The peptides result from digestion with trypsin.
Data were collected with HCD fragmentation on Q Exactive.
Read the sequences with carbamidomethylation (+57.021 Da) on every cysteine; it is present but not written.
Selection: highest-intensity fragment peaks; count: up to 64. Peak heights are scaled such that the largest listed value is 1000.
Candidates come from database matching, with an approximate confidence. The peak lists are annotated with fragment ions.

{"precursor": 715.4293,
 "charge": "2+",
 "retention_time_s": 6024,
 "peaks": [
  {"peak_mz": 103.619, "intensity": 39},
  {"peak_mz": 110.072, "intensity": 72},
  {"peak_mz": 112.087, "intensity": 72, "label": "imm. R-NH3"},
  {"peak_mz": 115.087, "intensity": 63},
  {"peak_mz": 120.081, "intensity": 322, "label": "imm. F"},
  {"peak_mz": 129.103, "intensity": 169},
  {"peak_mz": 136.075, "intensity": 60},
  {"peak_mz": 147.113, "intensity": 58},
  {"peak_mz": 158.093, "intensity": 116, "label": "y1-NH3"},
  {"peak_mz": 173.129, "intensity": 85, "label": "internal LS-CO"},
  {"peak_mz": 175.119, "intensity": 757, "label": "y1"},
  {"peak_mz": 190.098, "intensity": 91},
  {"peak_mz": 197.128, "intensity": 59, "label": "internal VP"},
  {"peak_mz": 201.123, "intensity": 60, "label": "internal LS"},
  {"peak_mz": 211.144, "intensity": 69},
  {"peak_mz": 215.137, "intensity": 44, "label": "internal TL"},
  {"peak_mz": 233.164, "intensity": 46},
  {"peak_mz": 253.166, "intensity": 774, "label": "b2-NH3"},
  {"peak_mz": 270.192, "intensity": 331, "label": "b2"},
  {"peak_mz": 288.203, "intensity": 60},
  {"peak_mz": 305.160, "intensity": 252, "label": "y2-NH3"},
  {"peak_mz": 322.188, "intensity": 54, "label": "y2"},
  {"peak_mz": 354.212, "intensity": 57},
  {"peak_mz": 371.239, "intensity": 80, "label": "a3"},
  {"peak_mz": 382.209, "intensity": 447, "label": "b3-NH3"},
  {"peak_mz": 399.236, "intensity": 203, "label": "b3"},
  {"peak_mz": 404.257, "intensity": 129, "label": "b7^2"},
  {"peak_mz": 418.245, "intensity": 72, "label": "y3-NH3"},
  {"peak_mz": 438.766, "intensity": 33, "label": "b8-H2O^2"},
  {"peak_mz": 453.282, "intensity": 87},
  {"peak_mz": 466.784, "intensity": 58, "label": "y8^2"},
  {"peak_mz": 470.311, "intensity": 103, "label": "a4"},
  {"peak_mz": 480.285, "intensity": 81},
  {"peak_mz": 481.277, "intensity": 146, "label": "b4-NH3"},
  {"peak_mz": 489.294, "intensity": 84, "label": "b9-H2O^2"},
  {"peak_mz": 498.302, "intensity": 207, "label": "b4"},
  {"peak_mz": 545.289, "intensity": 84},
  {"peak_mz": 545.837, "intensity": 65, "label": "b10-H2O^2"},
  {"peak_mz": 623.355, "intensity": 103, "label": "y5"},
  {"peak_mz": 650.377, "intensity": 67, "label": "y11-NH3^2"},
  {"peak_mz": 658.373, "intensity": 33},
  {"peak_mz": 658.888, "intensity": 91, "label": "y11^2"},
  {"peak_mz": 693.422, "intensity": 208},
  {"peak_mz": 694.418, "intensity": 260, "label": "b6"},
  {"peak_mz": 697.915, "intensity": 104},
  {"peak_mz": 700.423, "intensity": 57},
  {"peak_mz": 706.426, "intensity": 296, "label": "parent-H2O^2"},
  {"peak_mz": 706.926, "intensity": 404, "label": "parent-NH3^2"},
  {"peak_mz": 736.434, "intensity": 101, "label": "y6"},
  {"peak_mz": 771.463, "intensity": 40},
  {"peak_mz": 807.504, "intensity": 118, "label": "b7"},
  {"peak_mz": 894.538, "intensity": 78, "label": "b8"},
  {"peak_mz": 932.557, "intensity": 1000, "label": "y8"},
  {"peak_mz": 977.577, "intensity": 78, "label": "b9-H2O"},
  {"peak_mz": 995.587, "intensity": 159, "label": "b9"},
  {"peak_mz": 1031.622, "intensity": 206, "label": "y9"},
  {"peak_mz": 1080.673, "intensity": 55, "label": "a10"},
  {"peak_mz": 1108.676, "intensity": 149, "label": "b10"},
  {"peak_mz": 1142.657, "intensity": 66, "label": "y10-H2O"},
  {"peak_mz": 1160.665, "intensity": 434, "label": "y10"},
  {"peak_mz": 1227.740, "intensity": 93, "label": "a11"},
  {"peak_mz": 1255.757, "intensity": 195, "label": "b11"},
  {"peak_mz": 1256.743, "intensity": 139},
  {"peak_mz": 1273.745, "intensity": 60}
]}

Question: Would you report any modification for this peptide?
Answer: No, there is none to report.

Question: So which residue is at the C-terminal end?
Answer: That is arginine (R).

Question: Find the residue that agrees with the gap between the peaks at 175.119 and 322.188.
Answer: The interval measures 147.069 and matches phenylalanine (F), residue mass 147.068.

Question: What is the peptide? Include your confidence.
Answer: LREVPVLSTLFR (high, 99%)

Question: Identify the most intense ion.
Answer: m/z 932.557 = y8; the last 8 residues (PVLSTLFR), charge 1+.

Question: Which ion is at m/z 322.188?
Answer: The signal at m/z 322.188 corresponds to y2, namely the last 2 residues (FR), charge 1+.

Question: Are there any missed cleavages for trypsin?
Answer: Missed after R2; count 1.